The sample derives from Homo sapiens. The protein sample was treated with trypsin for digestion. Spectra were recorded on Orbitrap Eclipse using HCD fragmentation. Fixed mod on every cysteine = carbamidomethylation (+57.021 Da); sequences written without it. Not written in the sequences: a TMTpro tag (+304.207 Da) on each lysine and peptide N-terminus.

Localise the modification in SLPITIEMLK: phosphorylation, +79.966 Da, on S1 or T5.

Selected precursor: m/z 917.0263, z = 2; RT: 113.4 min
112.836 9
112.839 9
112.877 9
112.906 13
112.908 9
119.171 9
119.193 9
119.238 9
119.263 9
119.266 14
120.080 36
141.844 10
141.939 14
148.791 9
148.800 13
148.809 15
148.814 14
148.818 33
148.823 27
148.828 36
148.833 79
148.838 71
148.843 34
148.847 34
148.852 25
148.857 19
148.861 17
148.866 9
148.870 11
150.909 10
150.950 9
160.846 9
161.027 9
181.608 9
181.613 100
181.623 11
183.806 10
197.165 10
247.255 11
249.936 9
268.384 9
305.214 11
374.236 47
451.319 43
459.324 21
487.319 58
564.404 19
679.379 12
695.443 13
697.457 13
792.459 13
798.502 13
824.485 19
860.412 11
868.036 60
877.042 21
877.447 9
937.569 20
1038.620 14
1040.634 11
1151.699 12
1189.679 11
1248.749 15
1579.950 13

It is S1, and not T5, that fits y6 at 1038.620, y7 at 1151.699 and y8 at 1248.749. The modification lies on S1, hence S[Phospho]LPITIEMLK.

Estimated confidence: almost certain, 99%
Marked peaks:
* 451.32 = y1
* 564.40 = y2
* 695.44 = y3
* 824.49 = y4
* 937.57 = y5
* 1038.62 = y6
* 1151.70 = y7
* 1248.75 = y8
* 487.32 = b2-H3PO4
* 697.46 = b4-H3PO4
* 798.50 = b5-H3PO4
* 1040.63 = b7-H3PO4
* 868.04 = parent-H3PO4^2
* 305.21 = tag ion